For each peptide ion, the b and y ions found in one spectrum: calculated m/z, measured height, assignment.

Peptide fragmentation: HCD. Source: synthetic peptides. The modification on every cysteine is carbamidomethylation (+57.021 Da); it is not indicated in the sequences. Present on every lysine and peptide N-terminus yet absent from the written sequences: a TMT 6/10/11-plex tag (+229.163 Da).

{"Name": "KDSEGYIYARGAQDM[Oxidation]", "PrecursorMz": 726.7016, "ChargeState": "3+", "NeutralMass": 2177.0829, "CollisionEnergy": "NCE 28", "masses": [166.053,281.080,294.218,351.731,395.247,409.139,459.768,488.279,569.811,626.353,693.298,707.885,743.403,764.336,821.454,885.483,927.399,949.512,1007.026,1040.483,1138.615,1260.568,1476.642], "heights": [19.6,13.7,5.9,100.0,7.8,2.0,39.2,15.7,39.2,49.0,2.0,21.6,11.8,7.8,3.9,7.8,11.8,3.9,7.8,5.9,2.0,5.9,3.9], "assignment": ["y1","y2","b1++","b2++","b3++","y3","b4++","b5++","b6++","b7++","y6","b8++","b9++","y7","b10++","b12++","y8","b13++","b14++","y9","b6","y11","y13"]}

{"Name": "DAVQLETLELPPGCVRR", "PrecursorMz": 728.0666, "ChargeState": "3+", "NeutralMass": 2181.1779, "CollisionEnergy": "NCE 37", "masses": [175.119,345.197,372.700,416.234,421.227,477.769,515.303,542.290,598.832,643.361,647.341,649.356,713.877,744.393,756.445,770.419,834.448,841.446,883.983,885.488,919.501,954.530,986.536,1004.540,1083.573,1099.620,1228.662,1297.704,1341.746], "heights": [35.0,15.0,20.0,20.0,92.5,35.0,47.5,5.0,5.0,100.0,5.0,15.0,2.5,22.5,40.0,2.5,2.5,57.5,2.5,40.0,10.0,7.5,27.5,5.0,5.0,7.5,22.5,2.5,5.0], "assignment": ["y1","b1","y6++","b2","y7++","y8++","b3","y9++","y10++","b4","y5","y11++","y12++","y6","b5","y13++","y14++","y7","y15++","b6","y16++","y8","b7","b16++","y9","b8","b9","y11","b10"]}

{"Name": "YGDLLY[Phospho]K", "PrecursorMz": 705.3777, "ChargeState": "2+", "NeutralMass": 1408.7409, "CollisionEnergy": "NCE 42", "masses": [376.276,393.234,450.255,565.282,619.305,678.366,732.389,791.450,845.474,960.500,1017.522,1034.480], "heights": [42.0,23.0,11.0,100.0,22.0,30.0,12.0,22.0,16.0,2.0,8.0,4.0], "assignment": ["y1","b1","b2","b3","y2","b4","y3","b5","y4","y5","y6","b6"]}